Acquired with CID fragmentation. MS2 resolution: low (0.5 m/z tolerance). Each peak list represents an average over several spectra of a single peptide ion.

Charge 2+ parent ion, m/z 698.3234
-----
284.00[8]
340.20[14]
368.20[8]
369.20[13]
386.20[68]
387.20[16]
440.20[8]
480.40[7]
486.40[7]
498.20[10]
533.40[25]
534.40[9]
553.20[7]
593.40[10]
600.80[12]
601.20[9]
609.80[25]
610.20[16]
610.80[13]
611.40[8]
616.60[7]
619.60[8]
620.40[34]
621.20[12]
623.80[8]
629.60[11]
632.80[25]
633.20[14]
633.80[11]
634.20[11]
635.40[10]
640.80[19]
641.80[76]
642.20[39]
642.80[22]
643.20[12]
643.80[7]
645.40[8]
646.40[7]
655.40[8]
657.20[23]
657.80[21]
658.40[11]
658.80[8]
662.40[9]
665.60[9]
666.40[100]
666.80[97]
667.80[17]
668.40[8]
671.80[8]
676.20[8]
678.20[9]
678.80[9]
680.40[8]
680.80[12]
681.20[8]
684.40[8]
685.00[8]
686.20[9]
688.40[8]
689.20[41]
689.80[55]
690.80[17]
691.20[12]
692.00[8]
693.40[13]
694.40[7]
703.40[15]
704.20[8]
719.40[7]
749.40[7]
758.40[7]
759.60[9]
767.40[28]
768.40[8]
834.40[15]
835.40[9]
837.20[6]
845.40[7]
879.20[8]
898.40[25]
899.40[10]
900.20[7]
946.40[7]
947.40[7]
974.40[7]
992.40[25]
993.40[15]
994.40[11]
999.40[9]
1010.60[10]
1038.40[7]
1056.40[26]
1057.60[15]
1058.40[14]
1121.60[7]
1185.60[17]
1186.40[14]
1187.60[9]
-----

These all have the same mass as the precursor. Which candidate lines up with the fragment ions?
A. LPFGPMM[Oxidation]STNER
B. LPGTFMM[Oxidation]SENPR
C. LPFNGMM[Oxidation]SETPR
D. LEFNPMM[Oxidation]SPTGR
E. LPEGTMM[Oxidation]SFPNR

The answer is E. Totals of matched b and y ions: 5 for A, 8 for B, 5 for C, 3 for D and 14 for E.

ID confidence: 95%
Marked peaks: 340.20 (b3+), 368.20 (y3-H2O+), 369.20 (a4+ or y3-NH3+), 386.20 (y3+), 387.20 (y3+ isotope), 480.40 (b5-H2O+), 498.20 (b5+), 533.40 (y4+), 534.40 (y4+ isotope), 593.40 (y10++), 620.40 (y5+), 641.80 (y11++), 689.80 (parent-H2O++), 749.40 (y6-H2O+), 758.40 (b7-H2O+), 767.40 (y6+), 768.40 (y6+ isotope), 845.40 (b8-H2O+), 898.40 (y7+), 899.40 (y7+ isotope), 992.40 (b9-H2O+), 993.40 (b9-H2O+ isotope), 999.40 (y8+), 1010.60 (b9+), 1038.40 (y9-H2O+), 1056.40 (y9+), 1057.60 (y9+ isotope), 1185.60 (y10+), 1186.40 (y10+ isotope)